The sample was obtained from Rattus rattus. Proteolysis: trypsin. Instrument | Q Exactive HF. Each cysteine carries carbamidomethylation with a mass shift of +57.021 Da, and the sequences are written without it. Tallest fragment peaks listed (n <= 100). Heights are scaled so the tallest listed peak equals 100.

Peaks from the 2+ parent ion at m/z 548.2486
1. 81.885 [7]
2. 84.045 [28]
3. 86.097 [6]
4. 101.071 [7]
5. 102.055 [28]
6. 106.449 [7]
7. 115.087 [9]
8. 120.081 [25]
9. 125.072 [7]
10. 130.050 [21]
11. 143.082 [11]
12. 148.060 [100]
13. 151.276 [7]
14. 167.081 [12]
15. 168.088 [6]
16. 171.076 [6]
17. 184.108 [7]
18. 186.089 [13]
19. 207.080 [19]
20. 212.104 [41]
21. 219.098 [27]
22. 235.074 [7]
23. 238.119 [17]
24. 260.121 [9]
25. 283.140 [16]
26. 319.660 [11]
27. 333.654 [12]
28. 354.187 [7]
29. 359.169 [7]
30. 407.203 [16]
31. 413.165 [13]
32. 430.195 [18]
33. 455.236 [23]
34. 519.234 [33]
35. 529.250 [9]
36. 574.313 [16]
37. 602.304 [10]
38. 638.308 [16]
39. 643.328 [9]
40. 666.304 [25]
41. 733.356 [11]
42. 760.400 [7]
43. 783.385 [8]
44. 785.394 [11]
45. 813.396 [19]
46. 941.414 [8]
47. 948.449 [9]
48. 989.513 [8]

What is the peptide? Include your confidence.
M[Oxidation]SQRFPNAE - near certain, 99%

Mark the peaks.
{"84.045": "E-H2O immonium", "101.071": "Q immonium", "102.055": "E immonium", "120.081": "F immonium", "130.050": "y1-H2O+", "148.060": "y1+", "171.076": "b2-CH4SO+", "184.108": "int(PN-CO)", "186.089": "int(NA)", "207.080": "a2+", "212.104": "int(PN)", "219.098": "y2+", "235.074": "b2+", "260.121": "b4++", "283.140": "int(PNA)", "333.654": "b5++", "359.169": "int(FPN)", "413.165": "y4-NH3+", "430.195": "y4+", "455.236": "b4-CH4SO+", "519.234": "b4+", "602.304": "b5-CH4SO+", "638.308": "a5+", "666.304": "b5+", "733.356": "y6+", "813.396": "b7-CH4SO+", "948.449": "b8+"}

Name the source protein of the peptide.
Albumin (Alb, P02770, Rattus norvegicus), residues 243 to 251.